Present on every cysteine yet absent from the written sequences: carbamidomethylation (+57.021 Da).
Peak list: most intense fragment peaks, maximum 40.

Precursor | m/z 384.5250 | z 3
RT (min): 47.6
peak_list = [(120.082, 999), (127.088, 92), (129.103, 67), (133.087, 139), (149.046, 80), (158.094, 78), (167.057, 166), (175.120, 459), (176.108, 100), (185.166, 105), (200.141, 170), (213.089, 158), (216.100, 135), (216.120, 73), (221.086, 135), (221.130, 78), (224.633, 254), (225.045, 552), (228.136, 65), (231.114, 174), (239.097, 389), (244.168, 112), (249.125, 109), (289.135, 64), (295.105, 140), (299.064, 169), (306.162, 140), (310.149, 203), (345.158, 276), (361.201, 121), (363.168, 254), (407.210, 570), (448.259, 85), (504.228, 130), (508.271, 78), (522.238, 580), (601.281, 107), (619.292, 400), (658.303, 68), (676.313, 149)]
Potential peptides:
1) FTNIGPDTMR, 0.99
Modified residues: none
Chemical formula: C49H78N14O16S
Monoisotopic mass: 1150.5441 Da
Bond coverage: 8 of 9
Observed mass: 1150.553 Da
Order not fixed by the main ion series: F1-T2
Fragment annotation: 120.082 immonium F; 158.094 y1-NH3; 175.120 y1; 200.141 int(NI-CO); 213.089 int(PD); 216.100 int(TN); 221.130 a2; 228.136 int(NI); 231.114 b2-H2O; 249.125 b2; 289.135 y2-NH3; 306.162 y2; 310.149 y5 2+; 345.158 b3-H2O; 363.168 b3; 407.210 y3; 504.228 y4-H2O; 522.238 y4; 601.281 y5-H2O; 619.292 y5; 658.303 y6-H2O; 676.313 y6

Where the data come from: The material is from Homo sapiens. Conditions of this sample: material: cell-derived extracellular matrix. Protein digestion was performed with trypsin. The technique used to fragment the peptides was HCD.